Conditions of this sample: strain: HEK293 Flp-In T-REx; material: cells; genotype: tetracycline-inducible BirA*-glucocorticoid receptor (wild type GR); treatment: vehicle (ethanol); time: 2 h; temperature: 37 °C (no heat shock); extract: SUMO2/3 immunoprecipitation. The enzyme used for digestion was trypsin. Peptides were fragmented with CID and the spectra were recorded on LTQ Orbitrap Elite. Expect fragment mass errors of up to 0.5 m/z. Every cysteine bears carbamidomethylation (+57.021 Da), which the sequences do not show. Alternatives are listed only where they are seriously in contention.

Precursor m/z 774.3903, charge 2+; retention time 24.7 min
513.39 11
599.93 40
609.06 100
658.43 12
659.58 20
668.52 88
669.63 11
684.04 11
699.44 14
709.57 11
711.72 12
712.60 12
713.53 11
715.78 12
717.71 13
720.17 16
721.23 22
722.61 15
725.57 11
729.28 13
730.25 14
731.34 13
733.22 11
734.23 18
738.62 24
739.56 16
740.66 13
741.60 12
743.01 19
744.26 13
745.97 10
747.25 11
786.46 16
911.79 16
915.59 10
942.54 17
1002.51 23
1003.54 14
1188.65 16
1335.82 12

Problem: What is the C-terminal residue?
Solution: Lysine, symbol K.

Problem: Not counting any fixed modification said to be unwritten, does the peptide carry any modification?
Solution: No modifications to list.

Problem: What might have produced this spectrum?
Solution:
1) LVFGESESSVTAHGK (confidence 0.99)

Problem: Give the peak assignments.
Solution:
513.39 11 y5
599.93 40 none
609.06 100 none
658.43 12 none
659.58 20 none
668.52 88 y13++
669.63 11 none
684.04 11 none
699.44 14 y7
709.57 11 none
711.72 12 none
712.60 12 none
713.53 11 none
715.78 12 none
717.71 13 none
720.17 16 none
721.23 22 none
722.61 15 none
725.57 11 none
729.28 13 none
730.25 14 none
731.34 13 none
733.22 11 none
734.23 18 none
738.62 24 none
739.56 16 none
740.66 13 none
741.60 12 none
743.01 19 none
744.26 13 none
745.97 10 none
747.25 11 none
786.46 16 y8
911.79 16 none
915.59 10 y9
942.54 17 none
1002.51 23 y10
1003.54 14 y10 isotope
1188.65 16 y12
1335.82 12 y13